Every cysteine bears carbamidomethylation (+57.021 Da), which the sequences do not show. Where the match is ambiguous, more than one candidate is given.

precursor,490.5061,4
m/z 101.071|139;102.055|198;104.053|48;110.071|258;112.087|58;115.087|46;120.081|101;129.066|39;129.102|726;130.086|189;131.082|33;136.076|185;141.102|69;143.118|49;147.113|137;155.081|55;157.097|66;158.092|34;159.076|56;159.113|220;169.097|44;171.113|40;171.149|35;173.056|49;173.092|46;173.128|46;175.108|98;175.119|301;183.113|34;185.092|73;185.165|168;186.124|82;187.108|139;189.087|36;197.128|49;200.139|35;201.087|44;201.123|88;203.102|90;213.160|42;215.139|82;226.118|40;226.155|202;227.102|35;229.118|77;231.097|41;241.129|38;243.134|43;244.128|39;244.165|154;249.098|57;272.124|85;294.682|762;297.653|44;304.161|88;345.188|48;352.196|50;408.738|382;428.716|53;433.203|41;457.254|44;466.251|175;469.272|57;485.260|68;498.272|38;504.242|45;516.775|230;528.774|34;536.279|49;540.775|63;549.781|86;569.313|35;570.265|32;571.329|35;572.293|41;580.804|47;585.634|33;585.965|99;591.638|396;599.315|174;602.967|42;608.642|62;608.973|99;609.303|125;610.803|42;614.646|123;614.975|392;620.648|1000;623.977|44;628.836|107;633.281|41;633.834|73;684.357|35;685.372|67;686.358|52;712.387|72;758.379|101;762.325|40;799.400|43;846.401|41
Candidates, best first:
* VSTRPSGNQTDLDGSLRR	99%
Chemical formula: C78H135N29O30
Cleavages seen: 10 of 17
Precursor neutral mass: 1957.995 Da
Order not shown by the fragments: T3-R4, P5-N8, G14-R17
Peak identities:
- immonium Q, 101.071
- immonium R-NH3, 112.087
- y1-NH3+, 158.092
- a2+, 159.113
- b2-H2O+, 169.097
- y1+, 175.119
- b2+, 187.108
- y5++, 294.682
- internal STR, 345.188
- y6++, 352.196
- y7++, 408.738
- y8++, 466.251
- y9++, 516.775
- y5-NH3+, 571.329
- y10-NH3++, 572.293
- y10++, 580.804
- y16+++, 591.638
- y17+++, 620.648
- y6-NH3+, 686.358
- y14++, 758.379
- b8+, 799.400

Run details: The sample was prepared from Homo sapiens. Digest: trypsin. Fragmentation mode: HCD.